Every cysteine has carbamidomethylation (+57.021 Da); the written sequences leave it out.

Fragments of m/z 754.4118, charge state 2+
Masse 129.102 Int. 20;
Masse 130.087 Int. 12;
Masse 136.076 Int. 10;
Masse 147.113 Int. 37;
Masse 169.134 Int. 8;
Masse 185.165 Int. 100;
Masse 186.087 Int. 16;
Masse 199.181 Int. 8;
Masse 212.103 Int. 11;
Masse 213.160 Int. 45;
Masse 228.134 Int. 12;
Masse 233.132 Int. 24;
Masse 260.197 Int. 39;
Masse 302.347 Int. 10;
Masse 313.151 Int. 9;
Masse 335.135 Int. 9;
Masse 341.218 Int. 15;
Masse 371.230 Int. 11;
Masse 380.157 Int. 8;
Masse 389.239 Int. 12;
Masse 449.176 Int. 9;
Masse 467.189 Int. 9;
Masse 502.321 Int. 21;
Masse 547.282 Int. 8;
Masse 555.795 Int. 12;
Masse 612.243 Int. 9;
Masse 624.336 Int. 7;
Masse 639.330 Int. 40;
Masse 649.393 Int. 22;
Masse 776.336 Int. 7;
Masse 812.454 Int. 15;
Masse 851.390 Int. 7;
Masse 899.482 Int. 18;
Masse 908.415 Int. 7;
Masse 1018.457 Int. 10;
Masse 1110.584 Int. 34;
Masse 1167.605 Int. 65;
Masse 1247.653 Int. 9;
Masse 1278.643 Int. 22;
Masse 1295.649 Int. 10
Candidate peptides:
  LVQGPNSYFLEIK | 0.99
PTMs: none
Molecular formula: C71H110N16O20
Theoretical neutral mass: 1506.8082 Da
Cleavages seen: 10 of 12
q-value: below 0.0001
Measured neutral mass: 1506.809 Da
Order not fixed by the main ion series: L1-V2, P5-N6
Peak labels:
147.113	y1
260.197	y2
389.239	y3
502.321	y4
649.393	y5
812.454	y6
899.482	y7
1110.584	y9
555.795	y9^2
1167.605	y10
213.160	b2
341.218	b3
129.102	y1-H2O
130.087	y1-NH3
371.230	y3-H2O
547.282	y9-NH3^2
1278.643	y11-NH3
639.330	y11-H2O^2
185.165	a2
186.087	internal QG
212.103	internal PN
228.134	internal VQ
136.076	Y immonium

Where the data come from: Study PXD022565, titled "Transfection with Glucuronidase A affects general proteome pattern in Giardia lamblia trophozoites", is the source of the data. The sample was taken from Giardia duodenalis assemblage B. Proteins were digested with trypsin. Data were collected with HCD fragmentation on Q Exactive HF.